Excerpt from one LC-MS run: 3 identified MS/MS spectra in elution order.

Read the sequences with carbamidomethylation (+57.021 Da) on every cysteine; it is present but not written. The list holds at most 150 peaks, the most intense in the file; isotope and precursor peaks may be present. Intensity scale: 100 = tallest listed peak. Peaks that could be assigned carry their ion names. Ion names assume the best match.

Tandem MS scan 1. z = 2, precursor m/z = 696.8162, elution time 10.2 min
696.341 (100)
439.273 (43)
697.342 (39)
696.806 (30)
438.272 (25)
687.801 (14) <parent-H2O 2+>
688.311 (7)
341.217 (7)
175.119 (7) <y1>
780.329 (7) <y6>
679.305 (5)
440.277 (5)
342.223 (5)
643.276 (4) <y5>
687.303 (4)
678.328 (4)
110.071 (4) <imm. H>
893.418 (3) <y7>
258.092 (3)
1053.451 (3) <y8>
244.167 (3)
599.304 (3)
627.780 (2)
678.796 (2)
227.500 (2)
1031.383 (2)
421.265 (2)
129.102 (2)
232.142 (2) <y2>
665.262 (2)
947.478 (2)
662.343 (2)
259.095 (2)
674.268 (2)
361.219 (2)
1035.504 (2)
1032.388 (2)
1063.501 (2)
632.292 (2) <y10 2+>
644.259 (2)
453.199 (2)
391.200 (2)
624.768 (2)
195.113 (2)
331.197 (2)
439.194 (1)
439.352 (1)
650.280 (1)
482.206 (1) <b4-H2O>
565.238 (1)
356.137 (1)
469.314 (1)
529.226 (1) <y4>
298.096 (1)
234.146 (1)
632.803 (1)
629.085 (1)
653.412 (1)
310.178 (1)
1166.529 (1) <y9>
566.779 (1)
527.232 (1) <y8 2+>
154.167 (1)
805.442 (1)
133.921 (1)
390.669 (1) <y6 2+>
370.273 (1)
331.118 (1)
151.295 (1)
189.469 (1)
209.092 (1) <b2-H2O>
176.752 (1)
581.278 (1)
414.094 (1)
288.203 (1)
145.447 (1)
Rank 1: EPLCLHNCHGR (99%)
Share of listed intensity explained: 13%; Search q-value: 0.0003

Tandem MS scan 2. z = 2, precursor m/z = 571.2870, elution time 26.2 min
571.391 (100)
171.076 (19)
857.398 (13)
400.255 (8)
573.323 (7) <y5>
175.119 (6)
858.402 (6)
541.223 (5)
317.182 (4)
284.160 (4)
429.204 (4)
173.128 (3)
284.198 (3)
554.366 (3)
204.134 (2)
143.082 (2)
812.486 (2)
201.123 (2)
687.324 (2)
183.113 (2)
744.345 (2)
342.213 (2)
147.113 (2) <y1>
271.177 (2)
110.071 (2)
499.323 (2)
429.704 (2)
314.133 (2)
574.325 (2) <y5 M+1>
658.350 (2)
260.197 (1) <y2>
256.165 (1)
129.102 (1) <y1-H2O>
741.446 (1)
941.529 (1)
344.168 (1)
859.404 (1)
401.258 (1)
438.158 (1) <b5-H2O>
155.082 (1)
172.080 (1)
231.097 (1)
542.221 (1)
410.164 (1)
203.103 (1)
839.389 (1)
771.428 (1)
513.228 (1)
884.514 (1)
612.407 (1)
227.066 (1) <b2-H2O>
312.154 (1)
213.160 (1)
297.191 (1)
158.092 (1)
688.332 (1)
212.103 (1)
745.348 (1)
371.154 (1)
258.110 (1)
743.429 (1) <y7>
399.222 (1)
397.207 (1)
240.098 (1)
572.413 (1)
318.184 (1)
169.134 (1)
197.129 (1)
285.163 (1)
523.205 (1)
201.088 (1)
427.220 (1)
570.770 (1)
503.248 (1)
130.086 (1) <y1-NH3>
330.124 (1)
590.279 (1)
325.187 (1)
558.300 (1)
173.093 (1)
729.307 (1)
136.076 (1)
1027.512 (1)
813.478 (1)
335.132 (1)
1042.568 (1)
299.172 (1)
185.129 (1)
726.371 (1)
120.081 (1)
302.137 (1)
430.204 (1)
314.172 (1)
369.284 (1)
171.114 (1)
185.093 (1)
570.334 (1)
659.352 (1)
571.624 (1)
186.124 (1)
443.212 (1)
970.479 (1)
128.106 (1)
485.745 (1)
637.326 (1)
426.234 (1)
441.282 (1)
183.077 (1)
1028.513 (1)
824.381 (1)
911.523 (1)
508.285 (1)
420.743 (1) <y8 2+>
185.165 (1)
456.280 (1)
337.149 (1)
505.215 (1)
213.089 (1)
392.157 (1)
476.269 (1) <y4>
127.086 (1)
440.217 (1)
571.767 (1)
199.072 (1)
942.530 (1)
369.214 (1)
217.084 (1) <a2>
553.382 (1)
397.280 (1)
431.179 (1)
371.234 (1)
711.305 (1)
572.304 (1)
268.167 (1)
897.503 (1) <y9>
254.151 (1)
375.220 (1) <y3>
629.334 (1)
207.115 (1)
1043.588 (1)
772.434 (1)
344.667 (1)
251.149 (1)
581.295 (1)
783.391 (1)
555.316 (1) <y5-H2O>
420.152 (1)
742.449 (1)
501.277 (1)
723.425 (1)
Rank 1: EDGPGIPTDIK (90%)
Share of listed intensity explained: 7%; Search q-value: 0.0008
Looks chimeric with: VTEAEIVPVGK, charge 2, m/z 571.33; its peaks: b2 201.123, y2 204.134, y4 400.255, y5 499.323, y6 612.407, y7 741.446, y8 812.486, y9 941.529

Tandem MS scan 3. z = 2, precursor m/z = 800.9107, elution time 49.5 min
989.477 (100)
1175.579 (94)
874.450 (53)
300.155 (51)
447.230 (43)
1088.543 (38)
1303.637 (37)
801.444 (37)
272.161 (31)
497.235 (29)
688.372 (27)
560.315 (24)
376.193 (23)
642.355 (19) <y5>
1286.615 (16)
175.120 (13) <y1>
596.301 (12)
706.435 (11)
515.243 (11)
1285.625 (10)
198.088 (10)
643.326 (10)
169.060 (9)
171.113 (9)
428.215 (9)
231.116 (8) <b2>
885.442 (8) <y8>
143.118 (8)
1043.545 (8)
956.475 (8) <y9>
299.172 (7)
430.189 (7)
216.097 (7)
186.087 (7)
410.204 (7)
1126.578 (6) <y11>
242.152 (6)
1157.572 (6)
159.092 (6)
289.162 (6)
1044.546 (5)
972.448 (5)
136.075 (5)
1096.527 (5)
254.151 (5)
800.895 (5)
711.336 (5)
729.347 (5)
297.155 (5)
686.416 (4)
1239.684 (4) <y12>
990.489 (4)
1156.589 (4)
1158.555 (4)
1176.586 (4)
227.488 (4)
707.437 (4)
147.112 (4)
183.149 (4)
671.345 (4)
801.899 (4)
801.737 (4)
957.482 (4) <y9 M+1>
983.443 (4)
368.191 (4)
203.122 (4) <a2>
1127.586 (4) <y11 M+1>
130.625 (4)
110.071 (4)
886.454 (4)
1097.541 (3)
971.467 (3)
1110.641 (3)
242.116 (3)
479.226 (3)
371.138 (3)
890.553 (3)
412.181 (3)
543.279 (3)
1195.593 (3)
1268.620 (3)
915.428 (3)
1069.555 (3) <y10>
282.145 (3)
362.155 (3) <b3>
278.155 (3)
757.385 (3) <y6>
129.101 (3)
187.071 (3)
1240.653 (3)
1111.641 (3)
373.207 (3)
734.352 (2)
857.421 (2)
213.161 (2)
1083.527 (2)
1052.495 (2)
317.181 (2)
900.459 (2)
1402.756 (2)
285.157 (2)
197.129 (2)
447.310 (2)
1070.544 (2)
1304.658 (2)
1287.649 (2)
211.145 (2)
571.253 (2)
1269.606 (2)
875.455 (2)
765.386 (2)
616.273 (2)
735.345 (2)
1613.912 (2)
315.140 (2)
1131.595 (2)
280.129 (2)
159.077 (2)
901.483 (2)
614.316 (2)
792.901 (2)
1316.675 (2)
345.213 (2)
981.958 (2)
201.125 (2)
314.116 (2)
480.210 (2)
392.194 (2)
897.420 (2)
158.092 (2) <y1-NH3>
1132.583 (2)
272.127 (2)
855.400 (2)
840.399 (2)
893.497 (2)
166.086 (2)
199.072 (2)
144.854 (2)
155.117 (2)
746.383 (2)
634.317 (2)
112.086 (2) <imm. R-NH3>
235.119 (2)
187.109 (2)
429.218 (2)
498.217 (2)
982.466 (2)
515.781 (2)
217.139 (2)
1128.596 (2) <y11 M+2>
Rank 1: VMMLGLAGADPEQLR (90%)
Share of listed intensity explained: 8%; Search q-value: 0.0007

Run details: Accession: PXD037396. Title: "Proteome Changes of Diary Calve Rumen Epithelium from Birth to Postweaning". Sample origin: Bos taurus. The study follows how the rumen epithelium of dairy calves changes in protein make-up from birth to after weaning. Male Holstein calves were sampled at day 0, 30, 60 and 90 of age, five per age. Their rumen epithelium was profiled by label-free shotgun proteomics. Rumen epithelium ground in liquid nitrogen, lysed in urea buffer, reduced, alkylated, acetone precipitated, trypsin digested and C18 desalted. Label-free nanoLC-MS/MS on a C18 column with a Q Exactive HF, data-dependent top-40 HCD. Sample details: strain: Holstein; material: rumen epithelium. The proteins were cleaved with trypsin. Mass spectrometer: Q Exactive HF. Fragmentation method: HCD.